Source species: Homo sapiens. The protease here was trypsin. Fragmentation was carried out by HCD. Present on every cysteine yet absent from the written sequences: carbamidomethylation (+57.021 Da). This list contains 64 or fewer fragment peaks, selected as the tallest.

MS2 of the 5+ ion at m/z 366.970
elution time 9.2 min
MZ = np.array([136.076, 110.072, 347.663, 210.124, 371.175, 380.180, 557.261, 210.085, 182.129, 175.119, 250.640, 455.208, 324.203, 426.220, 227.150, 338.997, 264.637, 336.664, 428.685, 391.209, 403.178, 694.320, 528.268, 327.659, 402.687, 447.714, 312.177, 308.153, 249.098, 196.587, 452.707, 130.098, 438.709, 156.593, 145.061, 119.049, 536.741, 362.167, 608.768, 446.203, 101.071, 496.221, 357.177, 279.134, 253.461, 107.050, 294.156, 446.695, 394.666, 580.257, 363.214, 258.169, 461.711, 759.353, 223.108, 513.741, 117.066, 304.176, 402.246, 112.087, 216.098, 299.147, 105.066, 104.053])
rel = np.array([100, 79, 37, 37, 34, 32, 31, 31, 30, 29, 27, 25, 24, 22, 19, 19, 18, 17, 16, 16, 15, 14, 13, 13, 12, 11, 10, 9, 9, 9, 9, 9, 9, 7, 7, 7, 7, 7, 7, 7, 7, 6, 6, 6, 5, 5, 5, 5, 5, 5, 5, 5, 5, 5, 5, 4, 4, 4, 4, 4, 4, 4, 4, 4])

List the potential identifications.
RFSHSGSYSQHMNHR
Posterior probability: 0.99
Alternatives: none

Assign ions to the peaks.
136.076 (Y immonium), 110.072 (H immonium), 347.663 (y5++), 371.175 (b7-H2O++), 380.180 (b7++), 557.261 (y4), 175.119 (y1), 455.208 (y7++), 426.220 (y3), 264.637 (b4++), 336.664 (b6++), 391.209 (b3), 403.178 (y6-NH3++), 694.320 (y5), 528.268 (b4), 327.659 (b6-H2O++), 312.177 (y2), 308.153 (b5++), 452.707 (b8-H2O++), 156.593 (y2++), 145.061 (int. SG), 536.741 (y8++), 608.768 (y10++), 446.203 (y7-H2O++), 101.071 (Q immonium), 496.221 (b9-H2O++), 279.134 (y4++), 446.695 (y7-NH3++), 580.257 (y9++), 363.214 (a3), 461.711 (b8++), 759.353 (b7), 117.066 (int. SG-CO), 304.176 (b2), 112.087 (R-NH3 immonium), 216.098 (int. SQ), 299.147 (b5-H2O++), 104.053 (M immonium)

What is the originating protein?
Zinc finger E-box-binding homeobox 1 (ZEB1, P37275), residues 968 to 982 (shared; other genes: 1).